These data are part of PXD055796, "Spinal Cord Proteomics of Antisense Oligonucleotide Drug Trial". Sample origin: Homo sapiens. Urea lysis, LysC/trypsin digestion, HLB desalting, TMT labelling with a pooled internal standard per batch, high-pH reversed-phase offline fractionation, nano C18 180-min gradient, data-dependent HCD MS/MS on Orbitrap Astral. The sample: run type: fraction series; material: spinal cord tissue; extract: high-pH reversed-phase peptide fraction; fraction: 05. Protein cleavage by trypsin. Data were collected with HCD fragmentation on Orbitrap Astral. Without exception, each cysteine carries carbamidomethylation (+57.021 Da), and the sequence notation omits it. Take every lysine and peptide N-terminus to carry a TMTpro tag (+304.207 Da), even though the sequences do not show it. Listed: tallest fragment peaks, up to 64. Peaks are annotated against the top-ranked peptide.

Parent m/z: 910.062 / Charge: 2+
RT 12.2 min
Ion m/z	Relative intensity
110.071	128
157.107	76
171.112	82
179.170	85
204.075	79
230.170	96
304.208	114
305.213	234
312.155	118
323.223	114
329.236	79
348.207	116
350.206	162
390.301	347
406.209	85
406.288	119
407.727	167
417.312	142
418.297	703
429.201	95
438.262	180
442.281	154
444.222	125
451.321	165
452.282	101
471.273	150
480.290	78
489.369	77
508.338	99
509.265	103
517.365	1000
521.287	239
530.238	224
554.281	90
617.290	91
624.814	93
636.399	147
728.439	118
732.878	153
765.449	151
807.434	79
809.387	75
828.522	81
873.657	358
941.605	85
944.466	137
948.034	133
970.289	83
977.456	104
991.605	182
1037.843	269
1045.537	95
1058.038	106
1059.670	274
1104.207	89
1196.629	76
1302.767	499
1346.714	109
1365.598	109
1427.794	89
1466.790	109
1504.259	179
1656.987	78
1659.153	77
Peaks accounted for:
451.321  y_1 +K
508.338  y_2 +G
636.399  y_3 +Q
765.449  y_4 +E
991.605  y_6 +LL
1302.767  y_9 +PN[Deamidated]V
418.297  b_1 +I
517.365  b_2 +V
828.522  b_5 +PN[Deamidated]V
941.605  b_6 +L
390.301  a_1
489.369  a_2
312.155  internal-VPN[Deamidated]
305.213  tag ion
Rank 1: IVPN[Deamidated]VLLEQGK
Est. probability: 90%
Modified residues: deamidation on N4; Calculated monoisotopic mass: 1818.1112 Da; Matched intensity: 38%; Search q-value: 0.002; Protein match: Citrate synthase, mitochondrial (CS, O75390); Residues: 383-393; Order not shown by the fragments: P3-V5